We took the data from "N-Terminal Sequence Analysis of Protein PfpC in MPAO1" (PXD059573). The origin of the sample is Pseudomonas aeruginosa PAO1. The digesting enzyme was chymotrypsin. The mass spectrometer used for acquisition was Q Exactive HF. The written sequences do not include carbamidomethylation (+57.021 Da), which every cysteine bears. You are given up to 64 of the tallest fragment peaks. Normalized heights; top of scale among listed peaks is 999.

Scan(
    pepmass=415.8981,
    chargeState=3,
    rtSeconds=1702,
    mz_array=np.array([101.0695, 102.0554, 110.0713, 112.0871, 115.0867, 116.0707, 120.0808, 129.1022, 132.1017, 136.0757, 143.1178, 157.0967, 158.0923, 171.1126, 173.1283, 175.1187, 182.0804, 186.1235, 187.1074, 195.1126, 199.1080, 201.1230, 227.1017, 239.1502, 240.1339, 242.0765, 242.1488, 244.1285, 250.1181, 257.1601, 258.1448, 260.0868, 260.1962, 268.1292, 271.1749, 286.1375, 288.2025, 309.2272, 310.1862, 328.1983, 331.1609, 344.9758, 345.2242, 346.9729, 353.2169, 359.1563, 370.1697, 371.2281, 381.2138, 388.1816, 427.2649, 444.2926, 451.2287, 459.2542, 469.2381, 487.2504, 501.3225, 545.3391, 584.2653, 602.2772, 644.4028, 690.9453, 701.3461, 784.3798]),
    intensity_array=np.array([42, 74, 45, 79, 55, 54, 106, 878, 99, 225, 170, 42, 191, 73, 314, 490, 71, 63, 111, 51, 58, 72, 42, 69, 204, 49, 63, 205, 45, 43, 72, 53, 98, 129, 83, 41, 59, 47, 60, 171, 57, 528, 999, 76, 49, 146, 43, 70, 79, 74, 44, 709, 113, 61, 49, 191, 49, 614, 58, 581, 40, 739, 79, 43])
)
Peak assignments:
175.12 → y1
288.20 → y2
345.22 → y3
444.29 → y4
545.34 → y5
644.40 → y6
244.13 → b2
331.16 → b3
388.18 → b4
487.25 → b5
602.28 → b6
701.35 → b7
158.09 → y1-NH3
271.17 → y2-NH3
328.20 → y3-NH3
427.26 → y4-NH3
227.10 → b2-NH3
370.17 → b4-H2O
469.24 → b5-H2O
584.27 → b6-H2O
784.38 → b8-H2O
459.25 → a5
129.10 → int. GV-CO
143.12 → int. GL-CO
157.10 → int. GV
171.11 → int. GL
173.13 → int. VT-CO
201.12 → int. VT
240.13 → int. TVG-H2O
242.08 → int. DSG-H2O
258.14 → int. TVG
260.09 → int. DSG
359.16 → int. DSGV
371.23 → int. TVGL
112.09 → R-NH3 immonium
Candidate: KDSGVDVTVGLR
Probability: 0.99
Other contenders: none
Formula: C52H92N16O19
Share of listed intensity explained: 68%
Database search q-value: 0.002
Source protein: Ketol-acid reductoisomerase (NADP(+)) (ilvC, Q9HVA2)
Residues: 36-47
Taxon: Pseudomonas aeruginosa
Measured neutral mass: 1244.672 Da
Cleavage: one end was not made by the enzyme
Order taken from the database: K1-D2